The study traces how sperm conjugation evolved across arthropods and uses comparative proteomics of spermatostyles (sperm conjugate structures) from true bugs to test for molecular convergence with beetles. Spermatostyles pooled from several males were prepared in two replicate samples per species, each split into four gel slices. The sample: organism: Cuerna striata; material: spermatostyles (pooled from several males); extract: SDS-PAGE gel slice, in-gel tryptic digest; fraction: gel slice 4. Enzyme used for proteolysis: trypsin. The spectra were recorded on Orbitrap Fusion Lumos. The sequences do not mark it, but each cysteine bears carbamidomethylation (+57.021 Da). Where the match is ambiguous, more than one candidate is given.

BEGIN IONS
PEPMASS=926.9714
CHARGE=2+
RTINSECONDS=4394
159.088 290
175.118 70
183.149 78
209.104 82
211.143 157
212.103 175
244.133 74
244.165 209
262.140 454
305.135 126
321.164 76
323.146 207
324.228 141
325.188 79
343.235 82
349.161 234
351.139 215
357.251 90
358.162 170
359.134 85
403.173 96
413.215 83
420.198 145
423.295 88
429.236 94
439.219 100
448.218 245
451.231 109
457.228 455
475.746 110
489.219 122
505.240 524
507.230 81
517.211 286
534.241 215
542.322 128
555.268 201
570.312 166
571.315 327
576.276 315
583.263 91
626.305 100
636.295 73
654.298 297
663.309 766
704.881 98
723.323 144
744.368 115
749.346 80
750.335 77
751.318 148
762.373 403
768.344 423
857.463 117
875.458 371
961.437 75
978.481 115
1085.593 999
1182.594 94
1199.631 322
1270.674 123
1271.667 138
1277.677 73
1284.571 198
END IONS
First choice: FSPNHANPIIVSAGWDK (99%)
Precursor error: +0.8 ppm | Intensity explained: 69% | Bonds covered: 10 of 16 | Measured neutral mass: 1851.928 Da | Order not shown by the fragments: F1-H5, P8-I9, D16-K17
What each peak is: 262.14 is y2 | 448.22 is y3 | 505.24 is y4 | 576.28 is y5 | 663.31 is y6 | 762.37 is y7 | 875.46 is y8 | 1085.59 is y10 | 1199.63 is y11 | 1270.67 is y12 | 583.26 is b5 | 654.30 is b6 | 768.34 is b7 | 978.48 is b9 | 1277.68 is b12 | 244.13 is y2-H2O | 744.37 is y7-H2O | 857.46 is y8-H2O | 429.24 is y8-H2O(2+) | 1182.59 is y11-NH3 | 636.30 is b6-H2O | 750.34 is b7-H2O | 751.32 is b7-NH3 | 961.44 is b9-NH3 | 555.27 is a5 | 626.31 is a6 | 183.15 is internal PI-CO | 209.10 is internal HA | 211.14 is internal PI | 212.10 is internal PN | 323.15 is internal NHA | 324.23 is internal PII | 325.19 is internal NPI | 349.16 is internal PNH | 359.13 is internal GWD | 420.20 is internal PNHA | 423.30 is internal PIIV | 534.24 is internal PNHAN | 1271.67 is y12 iso1